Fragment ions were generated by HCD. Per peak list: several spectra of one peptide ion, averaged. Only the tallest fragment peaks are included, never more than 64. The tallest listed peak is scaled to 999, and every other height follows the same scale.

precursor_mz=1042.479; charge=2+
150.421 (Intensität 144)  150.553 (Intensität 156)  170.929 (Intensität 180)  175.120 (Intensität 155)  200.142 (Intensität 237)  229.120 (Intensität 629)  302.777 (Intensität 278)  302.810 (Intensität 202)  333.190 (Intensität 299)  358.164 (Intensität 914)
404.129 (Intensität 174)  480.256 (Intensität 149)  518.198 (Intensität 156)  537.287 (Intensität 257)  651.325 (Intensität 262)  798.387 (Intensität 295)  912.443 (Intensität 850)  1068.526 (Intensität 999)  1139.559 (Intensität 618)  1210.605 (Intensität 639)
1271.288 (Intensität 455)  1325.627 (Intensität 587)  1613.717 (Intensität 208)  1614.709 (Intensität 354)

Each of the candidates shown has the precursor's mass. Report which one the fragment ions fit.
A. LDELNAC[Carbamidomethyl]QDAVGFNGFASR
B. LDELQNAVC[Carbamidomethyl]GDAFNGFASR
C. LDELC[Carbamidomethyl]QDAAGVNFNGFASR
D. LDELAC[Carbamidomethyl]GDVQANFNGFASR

Answer: C, LDELC[Carbamidomethyl]QDAAGVNFNGFASR. Matched ions (b and y): 9 for A, 9 for B, 14 for C and 12 for D.

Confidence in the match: 99%
Peak annotations:
175.120	y1
229.120	b2
333.190	y3
358.164	b3
404.129	int(C[Carbamidomethyl]QD)
480.256	y4
518.198	int(DELC[Carbamidomethyl])
537.287	y5
651.325	y6
798.387	y7
912.443	y8
1068.526	y10
1139.559	y11
1210.605	y12
1325.627	y13
1613.717	y15
1614.709	y15 13C